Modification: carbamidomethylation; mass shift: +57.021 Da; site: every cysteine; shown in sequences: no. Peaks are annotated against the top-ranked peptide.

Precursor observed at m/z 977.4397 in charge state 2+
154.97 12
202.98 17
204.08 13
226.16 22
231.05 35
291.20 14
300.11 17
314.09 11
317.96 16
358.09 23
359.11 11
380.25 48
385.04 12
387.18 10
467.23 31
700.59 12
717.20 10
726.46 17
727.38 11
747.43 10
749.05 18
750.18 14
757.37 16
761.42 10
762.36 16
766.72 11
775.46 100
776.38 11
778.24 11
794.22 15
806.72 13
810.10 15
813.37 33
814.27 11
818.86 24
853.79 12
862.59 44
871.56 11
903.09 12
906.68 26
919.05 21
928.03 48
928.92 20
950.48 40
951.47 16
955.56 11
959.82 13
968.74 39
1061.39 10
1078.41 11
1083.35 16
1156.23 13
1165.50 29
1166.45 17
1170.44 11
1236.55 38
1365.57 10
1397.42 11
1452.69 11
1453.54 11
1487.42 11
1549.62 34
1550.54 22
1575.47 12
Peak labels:
154.97: y1
202.98: a2
231.05: b2
300.11: b3-H2O
317.96: b3
380.25: y3
387.18: b4-H2O
467.23: y4
726.46: y6
775.46: y14++
813.37: y7
814.27: y7 13C
818.86: y15++
862.59: y16++
950.48: y8
951.47: y8 13C
968.74: prec-H2O++
1078.41: y9
1165.50: y10
1166.45: y10 13C
1236.55: y11
1365.57: y12
1452.69: y13
1453.54: y13 13C
1549.62: y14
1550.54: y14 13C
Top candidate: TESSPSEASQHSMQSPQK[Label:13C(6)15N(2)] (confidence 99%)
Elemental formula: C71[13C]6H124N22[15N]2O33S
Precursor mass error: +1.2 ppm
Taxon: Homo sapiens
Neutral mass: 1952.865 Da

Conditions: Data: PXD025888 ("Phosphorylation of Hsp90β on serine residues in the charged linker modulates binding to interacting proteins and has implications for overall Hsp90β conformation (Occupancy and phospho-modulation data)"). Organism(s): Homo sapiens. What were the spectra measured on? Orbitrap Fusion. Low-resolution MS/MS; allow 0.5 m/z on fragment masses.